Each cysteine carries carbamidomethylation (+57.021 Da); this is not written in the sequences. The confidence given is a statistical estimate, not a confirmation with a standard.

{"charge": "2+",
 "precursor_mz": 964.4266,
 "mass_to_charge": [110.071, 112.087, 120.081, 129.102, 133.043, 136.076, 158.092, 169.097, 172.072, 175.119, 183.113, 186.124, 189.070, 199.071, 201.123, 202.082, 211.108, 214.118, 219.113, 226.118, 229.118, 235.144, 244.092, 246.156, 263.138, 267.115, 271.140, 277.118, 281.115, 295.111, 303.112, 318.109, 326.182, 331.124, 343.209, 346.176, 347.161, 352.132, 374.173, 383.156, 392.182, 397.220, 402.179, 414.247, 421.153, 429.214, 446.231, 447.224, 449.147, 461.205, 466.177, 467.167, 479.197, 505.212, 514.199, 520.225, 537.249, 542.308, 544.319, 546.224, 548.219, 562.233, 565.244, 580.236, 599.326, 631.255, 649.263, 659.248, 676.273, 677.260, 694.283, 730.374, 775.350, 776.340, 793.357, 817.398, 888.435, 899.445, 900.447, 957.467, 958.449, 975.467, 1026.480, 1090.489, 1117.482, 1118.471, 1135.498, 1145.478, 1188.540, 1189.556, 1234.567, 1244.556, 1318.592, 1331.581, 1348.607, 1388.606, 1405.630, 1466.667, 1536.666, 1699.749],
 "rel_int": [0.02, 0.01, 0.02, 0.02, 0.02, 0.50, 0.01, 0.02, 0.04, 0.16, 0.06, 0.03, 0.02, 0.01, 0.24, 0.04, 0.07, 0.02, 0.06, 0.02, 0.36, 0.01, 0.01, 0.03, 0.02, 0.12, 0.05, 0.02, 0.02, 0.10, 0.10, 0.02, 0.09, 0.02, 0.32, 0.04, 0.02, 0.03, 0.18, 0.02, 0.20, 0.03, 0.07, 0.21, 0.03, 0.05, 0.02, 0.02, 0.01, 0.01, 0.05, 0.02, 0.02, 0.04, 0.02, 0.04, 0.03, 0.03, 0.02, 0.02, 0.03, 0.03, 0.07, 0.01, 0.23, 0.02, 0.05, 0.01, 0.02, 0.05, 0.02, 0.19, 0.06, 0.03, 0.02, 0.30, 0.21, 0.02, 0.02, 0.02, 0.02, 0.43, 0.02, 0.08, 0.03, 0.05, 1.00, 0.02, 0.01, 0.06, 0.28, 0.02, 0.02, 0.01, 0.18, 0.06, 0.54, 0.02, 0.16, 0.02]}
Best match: EVYMGNVCSASMGQAPAR
Reliability: near certain
Intensity explained: 85%; Backbone bonds with an ion: 16 of 17; Species: Spodoptera frugiperda; Neutral mass: 1926.839 Da; Order not fixed by the main ion series: E1-V2
Explained peaks:
175.119,y1
246.156,y2
343.209,y3
414.247,y4
542.308,y5
599.326,y6
730.374,y7
817.398,y8
888.435,y9
975.467,y10
1135.498,y11
1234.567,y12
1348.607,y13
1405.630,y14
1536.666,y15
1699.749,y16
229.118,b2
392.182,b3
694.283,b6
793.357,b7
158.092,y1-NH3
326.182,y3-NH3
397.220,y4-NH3
958.449,y10-NH3
1117.482,y11-H2O
1118.471,y11-NH3
1331.581,y13-NH3
1388.606,y14-NH3
211.108,b2-H2O
374.173,b3-H2O
505.212,b4-H2O
562.233,b5-H2O
676.273,b6-H2O
677.260,b6-NH3
775.350,b7-H2O
201.123,a2
169.097,int. AP
172.072,int. GN
186.124,int. NV-CO
189.070,int. MG
214.118,int. NV
235.144,int. VY-CO
263.138,int. VY
267.115,int. YM-CO
271.140,int. GNV
295.111,int. YM
303.112,int. MGN
352.132,int. YMG
402.179,int. MGNV
466.177,int. YMGN
112.087,R-NH3 immonium
133.043,C(cam) immonium
136.076,Y immonium

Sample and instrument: The study's record names Spodoptera frugiperda and Trichoplusia ni. Sample details: strain: Sf21; material: cells; extract: tryptic peptides, high pH reversed-phase prefractionated; method: MaxQuant Andromeda peak list, HCD FTMS. The proteins were cleaved with trypsin. The peak lists were processed by MaxQuant, which moves fragments of known charge to their 1+ m/z.